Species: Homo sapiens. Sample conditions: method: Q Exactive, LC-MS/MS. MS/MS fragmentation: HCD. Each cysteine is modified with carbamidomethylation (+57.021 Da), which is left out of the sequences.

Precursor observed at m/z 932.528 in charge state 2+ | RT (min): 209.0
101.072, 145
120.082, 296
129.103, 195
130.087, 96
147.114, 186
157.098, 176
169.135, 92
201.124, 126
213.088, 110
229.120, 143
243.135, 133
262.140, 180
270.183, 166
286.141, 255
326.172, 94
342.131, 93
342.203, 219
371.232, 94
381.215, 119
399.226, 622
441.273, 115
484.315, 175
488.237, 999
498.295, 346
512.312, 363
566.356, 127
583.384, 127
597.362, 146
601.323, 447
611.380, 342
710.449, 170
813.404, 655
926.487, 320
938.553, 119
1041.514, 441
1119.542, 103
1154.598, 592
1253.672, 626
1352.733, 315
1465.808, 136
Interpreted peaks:
* 488.24 = y4
* 813.40 = y7
* 1253.67 = y11
* 399.23 = b4
* 1154.60 = y10
* 601.32 = y5
* 1041.51 = y9
* 512.31 = b5
* 611.38 = b6
* 926.49 = y8
* 1352.73 = y12
* 286.14 = GVE internal
* 342.20 = VEL internal
* 129.10 = y1-18
* 147.11 = y1
* 262.14 = y2
* 157.10 = GV internal
* 484.32 = a5
* 710.45 = b7
* 270.18 = b3
* 229.12 = VE internal
* 243.14 = EL internal
* 583.38 = a6
* 201.12 = VE-28 internal
* 938.55 = b9
* 381.22 = b4-18
* 441.27 = VELV internal
* 213.09 = PD internal
* 130.09 = y1-17
* 326.17 = DLP internal
* 371.23 = a4
* 342.13 = PED internal
Best candidate: IGVELVVLDLPDLPEDK (confidence 0.99)
Modified residues: none | Calculated monoisotopic mass: 1863.0241 Da | Backbone bonds with an ion: 12 of 16 | From protein: Hypoxia up-regulated protein 1 (HYOU1, Q9Y4L1) | Precursor neutral mass: 1863.041 Da